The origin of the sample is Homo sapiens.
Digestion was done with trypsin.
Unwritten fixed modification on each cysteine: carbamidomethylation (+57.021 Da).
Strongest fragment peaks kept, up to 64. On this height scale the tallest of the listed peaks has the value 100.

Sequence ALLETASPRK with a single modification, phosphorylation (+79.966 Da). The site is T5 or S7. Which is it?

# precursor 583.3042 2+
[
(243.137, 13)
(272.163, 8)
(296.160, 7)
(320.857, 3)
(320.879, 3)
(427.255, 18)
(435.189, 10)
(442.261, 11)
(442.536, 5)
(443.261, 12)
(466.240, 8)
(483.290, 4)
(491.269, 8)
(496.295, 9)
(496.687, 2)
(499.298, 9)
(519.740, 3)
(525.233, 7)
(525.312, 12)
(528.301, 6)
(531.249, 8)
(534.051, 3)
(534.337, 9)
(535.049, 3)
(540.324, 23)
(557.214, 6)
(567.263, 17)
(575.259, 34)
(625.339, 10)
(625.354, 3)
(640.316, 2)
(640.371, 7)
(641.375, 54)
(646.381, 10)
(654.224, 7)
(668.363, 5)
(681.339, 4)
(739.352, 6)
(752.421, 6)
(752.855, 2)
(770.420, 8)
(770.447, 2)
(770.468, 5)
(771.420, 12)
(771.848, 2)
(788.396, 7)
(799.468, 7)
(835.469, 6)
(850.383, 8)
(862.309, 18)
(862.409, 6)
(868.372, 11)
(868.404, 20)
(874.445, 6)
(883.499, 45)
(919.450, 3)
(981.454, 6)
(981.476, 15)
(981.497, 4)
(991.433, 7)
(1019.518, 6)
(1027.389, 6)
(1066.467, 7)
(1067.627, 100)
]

The location is S7: ALLETAS(ph)PRK. Evidence: b_5 at 528.301 and y_4 at 567.263. Fits S7. Does not fit T5.

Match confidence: secure, 99%
Fragment annotation:
427.26,b_4
442.26,y_8-H3PO4++
528.30,b_5
540.32,y_5-H3PO4
567.26,y_4
641.38,y_6-H3PO4
668.36,b_7-H3PO4
739.35,y_6
770.42,y_7-H3PO4
850.38,y_7-H2O
868.40,y_7
883.50,y_8-H3PO4
981.48,y_8